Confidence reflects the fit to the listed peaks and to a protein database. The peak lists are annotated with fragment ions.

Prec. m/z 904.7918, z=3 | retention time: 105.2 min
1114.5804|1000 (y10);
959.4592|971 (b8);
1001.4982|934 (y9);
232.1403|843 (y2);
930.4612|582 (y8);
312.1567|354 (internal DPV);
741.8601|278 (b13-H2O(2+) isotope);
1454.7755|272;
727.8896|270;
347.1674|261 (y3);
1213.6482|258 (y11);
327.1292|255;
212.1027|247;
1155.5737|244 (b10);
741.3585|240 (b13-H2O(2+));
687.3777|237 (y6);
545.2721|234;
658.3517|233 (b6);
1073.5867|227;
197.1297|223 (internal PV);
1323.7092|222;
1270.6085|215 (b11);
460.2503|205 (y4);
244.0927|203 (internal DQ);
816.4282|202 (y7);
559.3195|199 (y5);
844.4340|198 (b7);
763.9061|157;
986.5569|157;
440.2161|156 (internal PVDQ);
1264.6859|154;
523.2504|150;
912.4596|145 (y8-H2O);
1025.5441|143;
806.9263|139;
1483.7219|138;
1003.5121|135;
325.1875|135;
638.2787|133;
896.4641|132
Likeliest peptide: K[+57.0215]TGTVNWDPVDQTVLANEQVIDGR (likely, 65%); or [+57.0215]-KTGTVNWDPVDQTVLANEQVIDGR (long shot, 10%); or anything else (long shot, 25%)
Neutral mass: 2711.354 Da

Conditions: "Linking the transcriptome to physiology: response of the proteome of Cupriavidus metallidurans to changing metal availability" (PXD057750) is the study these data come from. Organism(s): Cupriavidus metallidurans CH34. Enzyme used for proteolysis: trypsin. Recorded with HCD fragmentation (instrument: Orbitrap Exploris 480).